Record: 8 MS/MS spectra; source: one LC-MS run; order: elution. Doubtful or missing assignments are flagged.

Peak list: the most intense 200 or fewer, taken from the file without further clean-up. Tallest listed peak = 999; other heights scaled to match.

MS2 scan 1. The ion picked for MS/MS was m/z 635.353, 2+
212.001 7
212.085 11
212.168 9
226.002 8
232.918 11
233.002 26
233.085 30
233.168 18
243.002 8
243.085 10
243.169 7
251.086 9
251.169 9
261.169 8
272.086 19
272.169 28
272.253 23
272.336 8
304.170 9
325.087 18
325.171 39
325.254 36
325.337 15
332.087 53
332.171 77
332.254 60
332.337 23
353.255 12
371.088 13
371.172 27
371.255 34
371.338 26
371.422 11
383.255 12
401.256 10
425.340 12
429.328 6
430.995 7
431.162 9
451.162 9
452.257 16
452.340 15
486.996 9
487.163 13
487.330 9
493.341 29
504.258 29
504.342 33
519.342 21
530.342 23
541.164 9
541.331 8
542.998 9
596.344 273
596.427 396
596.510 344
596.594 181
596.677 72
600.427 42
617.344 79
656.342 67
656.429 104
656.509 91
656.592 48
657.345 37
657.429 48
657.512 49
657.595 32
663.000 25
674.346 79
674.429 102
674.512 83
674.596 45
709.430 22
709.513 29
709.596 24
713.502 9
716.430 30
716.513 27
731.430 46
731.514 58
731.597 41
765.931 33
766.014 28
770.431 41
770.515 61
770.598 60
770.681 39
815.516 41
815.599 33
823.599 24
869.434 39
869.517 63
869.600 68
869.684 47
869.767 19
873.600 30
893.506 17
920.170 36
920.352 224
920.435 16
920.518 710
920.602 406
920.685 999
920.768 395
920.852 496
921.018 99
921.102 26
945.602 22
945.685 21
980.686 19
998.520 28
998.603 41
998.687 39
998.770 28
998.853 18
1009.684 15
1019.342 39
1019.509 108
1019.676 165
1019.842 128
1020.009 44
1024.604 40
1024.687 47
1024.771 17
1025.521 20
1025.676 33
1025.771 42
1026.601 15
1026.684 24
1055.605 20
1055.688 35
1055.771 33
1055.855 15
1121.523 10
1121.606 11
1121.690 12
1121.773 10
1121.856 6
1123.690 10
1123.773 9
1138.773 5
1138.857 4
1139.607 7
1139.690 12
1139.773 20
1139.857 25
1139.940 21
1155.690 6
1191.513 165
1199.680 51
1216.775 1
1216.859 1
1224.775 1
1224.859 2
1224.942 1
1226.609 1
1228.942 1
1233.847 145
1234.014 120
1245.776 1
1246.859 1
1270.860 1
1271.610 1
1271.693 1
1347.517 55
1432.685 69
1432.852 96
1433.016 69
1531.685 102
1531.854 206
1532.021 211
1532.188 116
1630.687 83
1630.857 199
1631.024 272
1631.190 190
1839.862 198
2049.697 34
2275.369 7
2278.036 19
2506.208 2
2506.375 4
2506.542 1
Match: YSVPNIPGAVPR, probability 45%
Precursor neutral mass: 1268.691 Da
Peak annotations:
y2: 272.169
y9-NH3++: 452.257
y6: 596.344
b6-H2O: 656.342
b6: 674.346
y7: 709.430
y9: 920.518
b10: 998.520

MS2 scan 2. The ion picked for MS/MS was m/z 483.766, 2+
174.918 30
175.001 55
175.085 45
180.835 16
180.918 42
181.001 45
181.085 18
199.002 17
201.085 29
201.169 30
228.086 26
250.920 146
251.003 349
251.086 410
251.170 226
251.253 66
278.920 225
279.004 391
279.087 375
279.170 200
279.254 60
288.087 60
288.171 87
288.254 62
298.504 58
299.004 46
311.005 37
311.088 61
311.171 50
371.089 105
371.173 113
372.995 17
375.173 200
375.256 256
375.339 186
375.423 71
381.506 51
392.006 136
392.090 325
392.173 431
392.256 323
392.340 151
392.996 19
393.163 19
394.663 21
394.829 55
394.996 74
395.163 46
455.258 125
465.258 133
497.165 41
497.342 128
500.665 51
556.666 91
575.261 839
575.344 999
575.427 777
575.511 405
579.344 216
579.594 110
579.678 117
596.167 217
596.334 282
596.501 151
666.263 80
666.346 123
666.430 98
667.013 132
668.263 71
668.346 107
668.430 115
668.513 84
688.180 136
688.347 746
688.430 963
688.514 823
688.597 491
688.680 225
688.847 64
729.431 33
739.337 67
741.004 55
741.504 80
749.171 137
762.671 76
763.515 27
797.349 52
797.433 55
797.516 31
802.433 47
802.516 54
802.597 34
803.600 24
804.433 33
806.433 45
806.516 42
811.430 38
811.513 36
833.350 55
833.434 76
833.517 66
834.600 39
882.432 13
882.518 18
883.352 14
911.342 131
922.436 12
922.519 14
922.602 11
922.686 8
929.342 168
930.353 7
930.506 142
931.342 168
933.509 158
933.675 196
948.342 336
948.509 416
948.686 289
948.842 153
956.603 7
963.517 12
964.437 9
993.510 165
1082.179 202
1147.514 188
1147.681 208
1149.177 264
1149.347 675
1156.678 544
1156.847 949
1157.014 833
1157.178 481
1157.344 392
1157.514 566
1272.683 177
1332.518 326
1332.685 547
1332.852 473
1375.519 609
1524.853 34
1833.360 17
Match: none found
Precursor neutral mass: 965.517 Da

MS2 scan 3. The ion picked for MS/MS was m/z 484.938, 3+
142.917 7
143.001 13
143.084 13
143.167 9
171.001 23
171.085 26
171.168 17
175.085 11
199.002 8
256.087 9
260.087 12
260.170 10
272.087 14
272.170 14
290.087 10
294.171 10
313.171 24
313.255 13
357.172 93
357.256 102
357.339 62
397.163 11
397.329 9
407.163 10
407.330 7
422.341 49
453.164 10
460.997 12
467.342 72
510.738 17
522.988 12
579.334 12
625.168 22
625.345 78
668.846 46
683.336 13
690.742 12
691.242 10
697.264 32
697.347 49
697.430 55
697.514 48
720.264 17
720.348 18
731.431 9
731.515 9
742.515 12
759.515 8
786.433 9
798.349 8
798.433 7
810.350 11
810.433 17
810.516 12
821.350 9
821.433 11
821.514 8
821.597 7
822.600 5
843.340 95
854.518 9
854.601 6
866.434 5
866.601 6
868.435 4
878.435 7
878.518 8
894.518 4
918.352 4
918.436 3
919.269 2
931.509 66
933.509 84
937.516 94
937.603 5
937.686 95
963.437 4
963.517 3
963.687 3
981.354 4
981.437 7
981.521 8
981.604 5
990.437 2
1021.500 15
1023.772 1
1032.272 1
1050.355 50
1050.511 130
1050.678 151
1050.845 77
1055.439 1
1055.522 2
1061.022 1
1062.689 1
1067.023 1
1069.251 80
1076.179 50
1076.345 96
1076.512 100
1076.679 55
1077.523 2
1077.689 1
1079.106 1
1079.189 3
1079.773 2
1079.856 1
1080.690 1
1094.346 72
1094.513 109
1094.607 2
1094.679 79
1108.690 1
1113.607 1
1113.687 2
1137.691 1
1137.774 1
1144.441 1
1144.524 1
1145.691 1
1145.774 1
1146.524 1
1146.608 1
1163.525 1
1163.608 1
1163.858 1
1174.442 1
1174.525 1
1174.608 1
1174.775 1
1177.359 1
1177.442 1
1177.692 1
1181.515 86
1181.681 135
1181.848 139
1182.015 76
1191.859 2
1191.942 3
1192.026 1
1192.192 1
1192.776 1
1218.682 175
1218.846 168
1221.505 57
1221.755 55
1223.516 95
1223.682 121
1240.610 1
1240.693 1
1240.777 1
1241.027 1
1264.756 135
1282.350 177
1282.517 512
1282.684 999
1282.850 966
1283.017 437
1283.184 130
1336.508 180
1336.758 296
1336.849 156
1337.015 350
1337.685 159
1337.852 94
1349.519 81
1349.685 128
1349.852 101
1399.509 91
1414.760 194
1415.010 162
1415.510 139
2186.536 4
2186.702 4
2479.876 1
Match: unknown
Precursor neutral mass: 1451.792 Da

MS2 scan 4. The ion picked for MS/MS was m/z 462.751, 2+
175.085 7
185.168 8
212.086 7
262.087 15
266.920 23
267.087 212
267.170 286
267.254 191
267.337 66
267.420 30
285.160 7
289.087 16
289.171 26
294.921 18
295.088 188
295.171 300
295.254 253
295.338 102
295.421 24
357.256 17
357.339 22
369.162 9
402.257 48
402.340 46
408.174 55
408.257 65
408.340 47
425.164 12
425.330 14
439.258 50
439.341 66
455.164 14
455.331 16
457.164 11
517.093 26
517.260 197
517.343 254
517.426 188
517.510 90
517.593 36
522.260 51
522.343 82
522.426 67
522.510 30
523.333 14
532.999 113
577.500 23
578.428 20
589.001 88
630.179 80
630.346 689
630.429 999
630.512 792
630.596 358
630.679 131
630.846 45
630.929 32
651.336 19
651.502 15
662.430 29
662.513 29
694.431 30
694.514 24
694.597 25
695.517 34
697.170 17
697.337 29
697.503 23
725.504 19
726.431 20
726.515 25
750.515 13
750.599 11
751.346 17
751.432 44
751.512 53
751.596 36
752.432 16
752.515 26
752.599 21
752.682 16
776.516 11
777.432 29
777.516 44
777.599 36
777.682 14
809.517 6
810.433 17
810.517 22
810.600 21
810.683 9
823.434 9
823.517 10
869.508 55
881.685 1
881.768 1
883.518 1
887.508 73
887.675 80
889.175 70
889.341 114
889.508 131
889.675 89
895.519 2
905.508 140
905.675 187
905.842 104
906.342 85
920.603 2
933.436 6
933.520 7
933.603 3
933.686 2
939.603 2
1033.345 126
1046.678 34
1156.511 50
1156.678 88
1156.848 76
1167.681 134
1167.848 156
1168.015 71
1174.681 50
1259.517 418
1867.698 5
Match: FFIDLNR, probability 90%
Protein: DNA-directed RNA polymerase subunit alpha (rpoA, Q6MSP9)
Precursor neutral mass: 923.487 Da
Specificity: one end was not made by the enzyme
Peak annotations:
y2: 289.171
y3: 402.257
y4: 517.260
y5: 630.346
y6: 777.432

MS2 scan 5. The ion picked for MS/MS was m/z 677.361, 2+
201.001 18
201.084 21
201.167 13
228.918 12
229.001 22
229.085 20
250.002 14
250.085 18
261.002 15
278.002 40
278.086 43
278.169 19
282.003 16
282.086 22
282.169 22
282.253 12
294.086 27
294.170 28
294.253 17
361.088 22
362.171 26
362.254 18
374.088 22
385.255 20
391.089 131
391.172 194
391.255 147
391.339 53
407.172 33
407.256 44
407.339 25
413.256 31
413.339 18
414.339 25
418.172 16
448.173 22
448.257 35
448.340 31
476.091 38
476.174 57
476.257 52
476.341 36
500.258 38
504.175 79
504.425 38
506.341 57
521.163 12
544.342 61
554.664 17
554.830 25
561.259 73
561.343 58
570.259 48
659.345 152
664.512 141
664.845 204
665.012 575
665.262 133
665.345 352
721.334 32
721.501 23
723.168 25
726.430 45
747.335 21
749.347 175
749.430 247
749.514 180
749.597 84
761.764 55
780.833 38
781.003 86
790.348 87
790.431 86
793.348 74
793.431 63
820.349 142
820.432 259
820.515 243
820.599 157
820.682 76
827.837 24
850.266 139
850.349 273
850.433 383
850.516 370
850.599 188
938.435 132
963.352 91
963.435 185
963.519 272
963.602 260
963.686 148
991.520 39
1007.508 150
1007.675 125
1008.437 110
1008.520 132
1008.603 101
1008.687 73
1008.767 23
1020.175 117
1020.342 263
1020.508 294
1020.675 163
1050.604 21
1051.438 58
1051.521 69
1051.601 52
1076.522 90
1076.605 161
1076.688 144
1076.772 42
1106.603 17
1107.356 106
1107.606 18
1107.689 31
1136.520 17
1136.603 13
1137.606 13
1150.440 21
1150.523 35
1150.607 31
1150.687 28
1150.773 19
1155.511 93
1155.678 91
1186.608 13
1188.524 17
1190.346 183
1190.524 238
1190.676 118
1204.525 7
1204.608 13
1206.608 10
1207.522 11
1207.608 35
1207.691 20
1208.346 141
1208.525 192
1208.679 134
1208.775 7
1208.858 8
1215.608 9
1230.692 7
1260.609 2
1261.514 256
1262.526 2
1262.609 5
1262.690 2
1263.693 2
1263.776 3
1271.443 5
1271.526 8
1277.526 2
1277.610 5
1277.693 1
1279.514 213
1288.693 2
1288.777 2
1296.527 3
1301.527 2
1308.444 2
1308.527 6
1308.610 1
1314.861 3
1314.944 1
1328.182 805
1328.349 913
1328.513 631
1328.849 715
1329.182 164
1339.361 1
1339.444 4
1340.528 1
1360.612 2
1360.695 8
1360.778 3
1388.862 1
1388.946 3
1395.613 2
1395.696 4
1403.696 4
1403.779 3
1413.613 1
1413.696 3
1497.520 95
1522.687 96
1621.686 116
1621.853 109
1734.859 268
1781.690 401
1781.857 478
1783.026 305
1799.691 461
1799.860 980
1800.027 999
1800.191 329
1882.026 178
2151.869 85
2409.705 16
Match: NYLIGLGFNNTK, probability 85%
Protein: Phenylalanine--tRNA ligase beta subunit (pheT, Q6MT18)
Precursor neutral mass: 1352.707 Da
Specificity: one end was not made by the enzyme
Peak annotations:
y4: 476.257
y7: 793.431
y8: 850.433
y9: 963.519
y10: 1076.605
b11: 1207.608

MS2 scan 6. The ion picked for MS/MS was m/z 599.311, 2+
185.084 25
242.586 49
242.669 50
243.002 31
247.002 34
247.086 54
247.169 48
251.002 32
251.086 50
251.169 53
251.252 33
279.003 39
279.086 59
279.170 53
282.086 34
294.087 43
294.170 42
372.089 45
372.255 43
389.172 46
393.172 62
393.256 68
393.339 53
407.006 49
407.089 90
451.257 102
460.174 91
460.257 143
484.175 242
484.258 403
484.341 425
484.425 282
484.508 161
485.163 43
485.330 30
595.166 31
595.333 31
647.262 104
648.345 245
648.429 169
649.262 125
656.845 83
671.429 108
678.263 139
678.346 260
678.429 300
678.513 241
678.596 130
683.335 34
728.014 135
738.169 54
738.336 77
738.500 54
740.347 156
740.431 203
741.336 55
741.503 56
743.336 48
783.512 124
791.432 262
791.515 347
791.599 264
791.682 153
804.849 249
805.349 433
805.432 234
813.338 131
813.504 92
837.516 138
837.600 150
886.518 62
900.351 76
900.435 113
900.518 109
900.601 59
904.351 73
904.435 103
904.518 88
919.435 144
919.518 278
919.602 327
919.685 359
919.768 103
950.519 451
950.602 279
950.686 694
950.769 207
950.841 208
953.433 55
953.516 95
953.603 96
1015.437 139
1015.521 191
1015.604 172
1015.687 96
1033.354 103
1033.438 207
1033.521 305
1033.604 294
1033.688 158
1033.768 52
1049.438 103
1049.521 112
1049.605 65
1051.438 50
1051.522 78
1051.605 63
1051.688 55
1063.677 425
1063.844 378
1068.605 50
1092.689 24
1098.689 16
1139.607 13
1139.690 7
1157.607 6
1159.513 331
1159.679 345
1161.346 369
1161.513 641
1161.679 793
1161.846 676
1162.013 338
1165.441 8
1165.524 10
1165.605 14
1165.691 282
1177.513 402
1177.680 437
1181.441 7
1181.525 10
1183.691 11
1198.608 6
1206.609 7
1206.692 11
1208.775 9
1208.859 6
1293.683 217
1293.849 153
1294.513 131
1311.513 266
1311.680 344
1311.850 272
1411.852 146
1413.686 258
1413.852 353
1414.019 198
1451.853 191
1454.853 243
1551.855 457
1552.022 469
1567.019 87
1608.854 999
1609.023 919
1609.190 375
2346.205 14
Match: DYQIDGIVFK, probability 45%
Precursor neutral mass: 1196.607 Da
Peak annotations:
b2: 279.086
y2: 294.170
y3: 393.256
y8-H2O++: 451.257
y8++: 460.257
y7: 791.432
b7: 805.349
b8: 904.435
y8: 919.518
b9-H2O: 1033.521
b9: 1051.522

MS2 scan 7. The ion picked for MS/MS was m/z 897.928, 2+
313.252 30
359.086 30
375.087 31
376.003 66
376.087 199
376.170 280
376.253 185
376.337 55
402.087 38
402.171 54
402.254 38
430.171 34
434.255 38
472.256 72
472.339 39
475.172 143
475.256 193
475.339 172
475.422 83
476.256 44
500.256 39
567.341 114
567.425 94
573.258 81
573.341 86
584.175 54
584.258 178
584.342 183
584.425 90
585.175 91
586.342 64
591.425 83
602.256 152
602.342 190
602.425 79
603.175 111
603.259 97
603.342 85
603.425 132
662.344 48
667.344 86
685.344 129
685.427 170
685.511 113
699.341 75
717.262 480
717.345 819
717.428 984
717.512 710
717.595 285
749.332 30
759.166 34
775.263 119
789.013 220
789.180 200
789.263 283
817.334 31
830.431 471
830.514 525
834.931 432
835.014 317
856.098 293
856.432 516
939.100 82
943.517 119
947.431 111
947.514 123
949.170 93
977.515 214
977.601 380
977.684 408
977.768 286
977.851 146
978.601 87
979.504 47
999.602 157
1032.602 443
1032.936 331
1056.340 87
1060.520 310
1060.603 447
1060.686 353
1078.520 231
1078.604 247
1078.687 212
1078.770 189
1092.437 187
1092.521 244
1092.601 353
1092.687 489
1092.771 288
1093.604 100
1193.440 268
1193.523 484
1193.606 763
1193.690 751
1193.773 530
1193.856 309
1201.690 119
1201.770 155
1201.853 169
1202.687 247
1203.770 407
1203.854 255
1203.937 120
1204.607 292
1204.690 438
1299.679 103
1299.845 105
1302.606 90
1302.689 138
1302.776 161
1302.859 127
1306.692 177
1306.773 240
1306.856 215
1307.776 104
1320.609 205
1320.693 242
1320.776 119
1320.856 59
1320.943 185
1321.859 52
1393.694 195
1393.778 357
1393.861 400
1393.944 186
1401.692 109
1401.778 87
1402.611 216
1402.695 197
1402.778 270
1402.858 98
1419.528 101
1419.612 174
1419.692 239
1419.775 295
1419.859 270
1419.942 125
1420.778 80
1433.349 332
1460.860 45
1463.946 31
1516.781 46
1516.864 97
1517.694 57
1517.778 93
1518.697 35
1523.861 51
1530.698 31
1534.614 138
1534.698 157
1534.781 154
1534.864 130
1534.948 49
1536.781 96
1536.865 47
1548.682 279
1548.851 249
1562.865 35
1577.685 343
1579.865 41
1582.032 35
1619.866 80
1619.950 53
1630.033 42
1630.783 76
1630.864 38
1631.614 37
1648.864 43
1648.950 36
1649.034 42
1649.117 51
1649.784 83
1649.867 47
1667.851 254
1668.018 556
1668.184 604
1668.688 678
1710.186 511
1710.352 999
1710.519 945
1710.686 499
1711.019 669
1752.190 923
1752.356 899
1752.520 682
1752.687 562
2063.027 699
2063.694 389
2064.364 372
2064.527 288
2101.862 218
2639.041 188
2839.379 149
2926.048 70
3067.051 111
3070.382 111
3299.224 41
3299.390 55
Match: GTNESLTDFLNQVDNK, probability 90%
Protein: Triosephosphate isomerase (tpiA, Q6MSF2)
Precursor neutral mass: 1793.841 Da
Specificity: one end was not made by the enzyme
Peak annotations:
y3: 376.170
b4: 402.171
y4: 475.256
y4 isotope: 476.256
b6-H2O: 584.258
b6: 602.256
y6-H2O: 699.341
y6: 717.345
y7: 830.431
b9-H2O: 947.431
y8: 977.515
b10-H2O: 1060.520
b10: 1078.520
y9: 1092.521
y10: 1193.606
b12-H2O: 1302.606
y11: 1306.692
b12: 1320.609
y12: 1393.694
b13-H2O: 1401.692
b13-NH3: 1402.611
b13: 1419.692
b14-NH3: 1517.694
b14-NH3 isotope: 1518.697
b14: 1534.698
b15-H2O: 1630.783

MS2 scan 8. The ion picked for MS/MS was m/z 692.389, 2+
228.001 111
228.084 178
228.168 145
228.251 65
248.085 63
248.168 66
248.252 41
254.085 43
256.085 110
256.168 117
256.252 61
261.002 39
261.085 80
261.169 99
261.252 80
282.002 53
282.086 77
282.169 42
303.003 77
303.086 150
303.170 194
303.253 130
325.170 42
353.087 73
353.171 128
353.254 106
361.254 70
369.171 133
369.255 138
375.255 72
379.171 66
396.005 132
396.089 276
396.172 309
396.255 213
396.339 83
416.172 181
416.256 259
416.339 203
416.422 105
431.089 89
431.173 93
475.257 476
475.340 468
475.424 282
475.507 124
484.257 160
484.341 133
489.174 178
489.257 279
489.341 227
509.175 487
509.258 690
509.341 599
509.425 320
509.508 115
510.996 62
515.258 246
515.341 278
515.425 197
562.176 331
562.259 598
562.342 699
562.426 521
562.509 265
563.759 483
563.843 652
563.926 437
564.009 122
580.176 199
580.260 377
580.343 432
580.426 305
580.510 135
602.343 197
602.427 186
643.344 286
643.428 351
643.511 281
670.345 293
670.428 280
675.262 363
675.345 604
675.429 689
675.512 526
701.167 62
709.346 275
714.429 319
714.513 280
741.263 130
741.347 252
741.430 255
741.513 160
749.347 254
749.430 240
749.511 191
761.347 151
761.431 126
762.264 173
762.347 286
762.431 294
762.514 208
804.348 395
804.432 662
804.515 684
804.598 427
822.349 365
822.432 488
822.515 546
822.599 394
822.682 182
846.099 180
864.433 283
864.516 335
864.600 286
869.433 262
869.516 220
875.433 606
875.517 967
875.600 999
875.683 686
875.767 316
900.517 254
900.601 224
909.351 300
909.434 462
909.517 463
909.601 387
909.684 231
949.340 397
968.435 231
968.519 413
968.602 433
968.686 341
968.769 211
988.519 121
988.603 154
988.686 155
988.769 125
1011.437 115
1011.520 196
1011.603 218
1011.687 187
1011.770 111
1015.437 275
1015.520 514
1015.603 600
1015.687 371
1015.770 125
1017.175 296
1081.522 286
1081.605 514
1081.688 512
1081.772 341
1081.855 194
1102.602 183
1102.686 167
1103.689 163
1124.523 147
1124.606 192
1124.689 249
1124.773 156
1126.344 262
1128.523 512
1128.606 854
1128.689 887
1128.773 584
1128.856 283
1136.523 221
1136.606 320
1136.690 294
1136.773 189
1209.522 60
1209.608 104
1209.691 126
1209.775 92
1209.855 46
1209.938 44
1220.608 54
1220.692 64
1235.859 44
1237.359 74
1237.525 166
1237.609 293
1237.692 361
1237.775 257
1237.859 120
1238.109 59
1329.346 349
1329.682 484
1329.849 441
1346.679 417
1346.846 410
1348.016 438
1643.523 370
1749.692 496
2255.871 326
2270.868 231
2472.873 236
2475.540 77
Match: [+57.0215]-VVIDWAQVLQR, probability 35%
Precursor neutral mass: 1382.763 Da
Peak annotations:
a2: 228.168
b2: 256.168
y2: 303.170
b3: 369.255
y3: 416.256
b4: 484.257
y4: 515.341
b5: 670.345
y6: 714.429
b7: 869.433
y7: 900.517
b8: 968.519
y8: 1015.520
b9: 1081.605
y9: 1128.606
b10: 1209.691

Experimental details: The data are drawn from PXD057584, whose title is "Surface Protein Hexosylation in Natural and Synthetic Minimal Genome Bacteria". Organisms in this study: Mycoplasmoides genitalium G37 and Mycoplasma mycoides subsp. capri str. GM12. Sample conditions: strain: JCVI-Syn3A; material: membrane-enriched cell fraction; genotype: synthetic minimal genome; medium: SP4 medium with 3 mg/mL maltose; time: stationary phase; extract: trypsin/Lys-C digest, C18 cleanup. enzyme=trypsin. These spectra were measured on LTQ Orbitrap Velos Pro.